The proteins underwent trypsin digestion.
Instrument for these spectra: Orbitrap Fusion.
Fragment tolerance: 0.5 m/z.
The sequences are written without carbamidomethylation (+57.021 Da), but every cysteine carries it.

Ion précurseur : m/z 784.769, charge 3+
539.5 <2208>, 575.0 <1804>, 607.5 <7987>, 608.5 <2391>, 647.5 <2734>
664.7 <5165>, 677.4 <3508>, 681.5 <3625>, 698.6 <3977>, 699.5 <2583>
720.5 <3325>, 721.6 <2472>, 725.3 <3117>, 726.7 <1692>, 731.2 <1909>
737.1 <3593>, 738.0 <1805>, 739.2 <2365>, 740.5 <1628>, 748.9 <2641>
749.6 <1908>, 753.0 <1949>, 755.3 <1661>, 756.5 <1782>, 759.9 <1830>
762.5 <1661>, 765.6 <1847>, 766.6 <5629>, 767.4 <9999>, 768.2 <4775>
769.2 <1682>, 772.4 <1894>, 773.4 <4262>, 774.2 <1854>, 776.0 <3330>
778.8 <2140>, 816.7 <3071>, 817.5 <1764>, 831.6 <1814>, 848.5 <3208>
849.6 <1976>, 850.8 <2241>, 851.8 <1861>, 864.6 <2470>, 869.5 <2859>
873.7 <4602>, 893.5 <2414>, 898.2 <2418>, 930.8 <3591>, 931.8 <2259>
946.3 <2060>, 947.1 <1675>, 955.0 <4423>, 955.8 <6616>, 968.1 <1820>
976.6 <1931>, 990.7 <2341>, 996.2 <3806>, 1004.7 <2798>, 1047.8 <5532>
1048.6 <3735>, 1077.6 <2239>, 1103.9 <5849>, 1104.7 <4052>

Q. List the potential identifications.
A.
1. GSLSVNEFKELATQQLPHLLK (0.99)

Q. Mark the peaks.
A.
y5 607.5
y6 720.5
y7 848.5
y8 976.6
y9 1077.6
y9^2 539.5
y10^2 575.0
y15^2 898.2
y16^2 955.0
y17^2 1004.7
y19^3 737.1
b14^2 753.0
b16^2 873.7
b18^2 990.7
b19^3 698.6
b20^2 1103.9
y5 M+1 608.5
y7 M+1 849.6

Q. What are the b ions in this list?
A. b14, b16, b18, b19 and b20.

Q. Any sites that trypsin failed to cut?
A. n = 1; after K9.

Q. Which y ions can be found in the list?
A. y5, y6, y7, y8, y9, y10, y15, y16, y17 and y19.